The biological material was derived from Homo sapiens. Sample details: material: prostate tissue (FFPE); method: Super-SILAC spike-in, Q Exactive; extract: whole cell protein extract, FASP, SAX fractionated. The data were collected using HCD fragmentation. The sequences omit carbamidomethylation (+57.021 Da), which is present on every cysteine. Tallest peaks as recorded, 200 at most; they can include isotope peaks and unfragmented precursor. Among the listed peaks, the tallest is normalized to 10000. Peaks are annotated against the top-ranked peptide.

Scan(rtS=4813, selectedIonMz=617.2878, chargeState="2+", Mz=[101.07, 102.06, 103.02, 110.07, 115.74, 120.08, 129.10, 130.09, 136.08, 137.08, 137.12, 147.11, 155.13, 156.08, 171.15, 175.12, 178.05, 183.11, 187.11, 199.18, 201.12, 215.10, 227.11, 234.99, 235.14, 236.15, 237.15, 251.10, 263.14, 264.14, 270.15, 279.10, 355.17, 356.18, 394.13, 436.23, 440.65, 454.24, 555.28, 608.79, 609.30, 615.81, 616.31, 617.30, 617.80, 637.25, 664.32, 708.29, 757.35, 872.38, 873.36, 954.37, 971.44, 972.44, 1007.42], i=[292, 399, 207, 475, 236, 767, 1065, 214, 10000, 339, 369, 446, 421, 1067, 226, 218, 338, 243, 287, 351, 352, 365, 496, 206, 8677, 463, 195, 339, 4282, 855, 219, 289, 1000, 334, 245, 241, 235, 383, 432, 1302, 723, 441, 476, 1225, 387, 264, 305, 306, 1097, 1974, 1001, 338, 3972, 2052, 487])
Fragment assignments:
* 101.07 = immonium Q
* 110.07 = immonium H
* 136.08 = immonium Y
* 137.08 = immonium Y M+1
* 156.08 = y1
* 183.11 = internal-TV-H2O
* 187.11 = internal-VD-CO
* 201.12 = internal-TV
* 215.10 = internal-VD
* 227.11 = y2
* 235.14 = a2
* 236.15 = a2 M+1
* 263.14 = b2
* 264.14 = b2 M+1
* 355.17 = y3
* 356.18 = y3 M+1
* 436.23 = y4-H2O
* 454.24 = y4
* 555.28 = y5
* 757.35 = y7
* 872.38 = y8
* 971.44 = y9
* 972.44 = y9 M+1
Suggested sequence: YVVDSDTVQAH, 90%
Modified residues: none
Precursor mass error: -5.1 ppm
Explained intensity: 74%
Cleavages seen: 8 of 10
Protein: Synaptopodin-2 (SYNPO2, Q9UMS6)
Position in protein: 886-896
Residues the ladder does not order: Y1-V2, S5-D6